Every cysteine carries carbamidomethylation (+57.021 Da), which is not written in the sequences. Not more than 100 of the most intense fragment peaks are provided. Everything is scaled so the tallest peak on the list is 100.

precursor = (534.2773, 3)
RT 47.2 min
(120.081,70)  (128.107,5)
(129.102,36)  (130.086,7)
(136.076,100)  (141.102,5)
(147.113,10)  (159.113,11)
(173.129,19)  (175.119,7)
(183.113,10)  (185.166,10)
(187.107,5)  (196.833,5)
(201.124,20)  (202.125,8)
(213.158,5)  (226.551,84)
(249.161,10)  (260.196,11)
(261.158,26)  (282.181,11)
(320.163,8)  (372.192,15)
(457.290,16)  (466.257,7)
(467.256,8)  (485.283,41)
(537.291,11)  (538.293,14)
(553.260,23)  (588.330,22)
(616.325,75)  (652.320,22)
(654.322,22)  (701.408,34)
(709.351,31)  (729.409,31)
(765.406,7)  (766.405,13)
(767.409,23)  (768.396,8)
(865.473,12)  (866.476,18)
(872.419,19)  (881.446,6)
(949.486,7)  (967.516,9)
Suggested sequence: RGGTIMIYGVYENK (confidence 99%)
Modified residues: none | Precursor mass error: +1.3 ppm | Intensity explained: 54% | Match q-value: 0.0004 | Precursor neutral mass: 1599.810 Da | Residues the ladder does not order: R1-T4, Y11-E12
Peak labels: 136.076 is Imm-Y; 616.325 is b6; 485.283 is b5; 129.102 is y1-H2O; 701.408 is a7; 709.351 is y6; 729.409 is b7; 261.158 is y2; 553.260 is y4; 588.330 is a6; 652.320 is y5; 872.419 is y7; 457.290 is a5; 372.192 is b4; 147.113 is y1; 320.163 is int(YGV); 949.486 is b9; 130.086 is y1-NH3

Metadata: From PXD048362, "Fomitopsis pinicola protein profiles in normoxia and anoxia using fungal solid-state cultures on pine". Sample source (organism): Fomitopsis pinicola. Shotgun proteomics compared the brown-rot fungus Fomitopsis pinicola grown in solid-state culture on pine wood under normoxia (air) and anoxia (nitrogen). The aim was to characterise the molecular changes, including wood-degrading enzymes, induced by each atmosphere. Proteins were subjected to digestion with trypsin. The instrument was Orbitrap Exploris 480.